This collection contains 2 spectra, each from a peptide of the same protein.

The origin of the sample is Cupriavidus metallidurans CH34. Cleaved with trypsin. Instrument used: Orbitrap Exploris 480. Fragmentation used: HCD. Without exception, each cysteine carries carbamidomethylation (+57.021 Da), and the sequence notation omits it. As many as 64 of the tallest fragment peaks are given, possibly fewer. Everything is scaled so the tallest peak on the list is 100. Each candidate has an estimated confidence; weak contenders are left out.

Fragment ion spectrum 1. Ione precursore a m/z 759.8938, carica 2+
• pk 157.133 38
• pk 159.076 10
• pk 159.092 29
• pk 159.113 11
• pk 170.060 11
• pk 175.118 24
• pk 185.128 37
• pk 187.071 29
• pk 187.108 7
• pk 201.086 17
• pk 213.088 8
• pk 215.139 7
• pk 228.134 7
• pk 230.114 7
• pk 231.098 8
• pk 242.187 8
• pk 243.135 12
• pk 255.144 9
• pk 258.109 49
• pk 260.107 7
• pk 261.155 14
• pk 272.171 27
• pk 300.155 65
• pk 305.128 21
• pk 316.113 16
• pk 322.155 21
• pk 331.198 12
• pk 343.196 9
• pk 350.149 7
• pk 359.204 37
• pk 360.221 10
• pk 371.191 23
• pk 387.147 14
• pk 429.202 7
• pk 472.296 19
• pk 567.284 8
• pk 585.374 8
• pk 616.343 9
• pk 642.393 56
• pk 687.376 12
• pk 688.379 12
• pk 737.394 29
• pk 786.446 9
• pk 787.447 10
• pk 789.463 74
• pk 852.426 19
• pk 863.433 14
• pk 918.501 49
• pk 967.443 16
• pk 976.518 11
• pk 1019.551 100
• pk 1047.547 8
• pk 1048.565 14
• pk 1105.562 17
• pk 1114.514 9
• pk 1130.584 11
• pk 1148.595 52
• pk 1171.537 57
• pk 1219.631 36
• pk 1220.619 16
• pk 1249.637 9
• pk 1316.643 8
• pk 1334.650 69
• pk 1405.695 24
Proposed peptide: IADAETEFGLLSPR
Confidence: confident
Fragment annotation: {"157.133": "a2", "159.076": "int. AD-CO", "175.118": "y1", "185.128": "b2", "187.071": "int. AD", "201.086": "int. AE", "213.088": "int. ET-H2O", "231.098": "int. ET", "255.144": "y2-NH3", "258.109": "int. ADA", "272.171": "y2", "300.155": "b3", "316.113": "int. DAE", "343.196": "a4", "359.204": "y3", "371.191": "b4", "585.374": "y5", "642.393": "y6", "789.463": "y7", "918.501": "y8", "1019.551": "y9", "1130.584": "y10-H2O", "1148.595": "y10", "1219.631": "y11", "1316.643": "y12-H2O", "1334.650": "y12", "1405.695": "y13"}
Probably mixed in: WYGFDDGLYTGAR [z=2] - b2 350.149, y7 737.394, y8 852.426, y9 967.443, y10 1114.514, y11 1171.537

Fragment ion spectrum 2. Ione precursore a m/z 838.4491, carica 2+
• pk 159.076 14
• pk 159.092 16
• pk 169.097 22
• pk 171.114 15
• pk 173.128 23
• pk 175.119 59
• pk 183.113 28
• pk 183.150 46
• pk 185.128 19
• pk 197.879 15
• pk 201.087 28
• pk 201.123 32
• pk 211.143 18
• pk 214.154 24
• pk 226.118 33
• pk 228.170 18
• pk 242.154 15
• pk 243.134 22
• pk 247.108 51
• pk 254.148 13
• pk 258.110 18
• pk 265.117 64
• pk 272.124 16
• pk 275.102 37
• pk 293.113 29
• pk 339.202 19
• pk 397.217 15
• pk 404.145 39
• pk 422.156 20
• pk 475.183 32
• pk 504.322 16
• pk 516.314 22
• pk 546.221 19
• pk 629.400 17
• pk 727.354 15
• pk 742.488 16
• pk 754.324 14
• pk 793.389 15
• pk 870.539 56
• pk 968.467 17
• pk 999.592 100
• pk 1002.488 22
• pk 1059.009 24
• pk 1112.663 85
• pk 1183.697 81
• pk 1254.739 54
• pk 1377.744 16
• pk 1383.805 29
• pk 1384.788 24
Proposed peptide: EYEAALEQLLEIVR
Confidence: confident
Fragment annotation: {"175.119": "y1", "185.128": "int. AL", "201.087": "int. EA", "243.134": "int. LE", "258.110": "int. EQ", "265.117": "a2", "272.124": "int. EAA", "275.102": "b2-H2O", "293.113": "b2", "404.145": "b3-H2O", "422.156": "b3", "475.183": "b4-H2O", "516.314": "y4", "546.221": "b5-H2O", "629.400": "y5", "742.488": "y6", "870.539": "y7", "999.592": "y8", "1112.663": "y9", "1183.697": "y10", "1254.739": "y11"}

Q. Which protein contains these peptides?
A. Thioredoxin (Rmet_2636, Q1LK13).

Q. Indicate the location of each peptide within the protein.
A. IADAETEFGLLSPR (160-173), EYEAALEQLLEIVR (228-241).

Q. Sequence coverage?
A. 10% coverage, from 28 of 280 residues.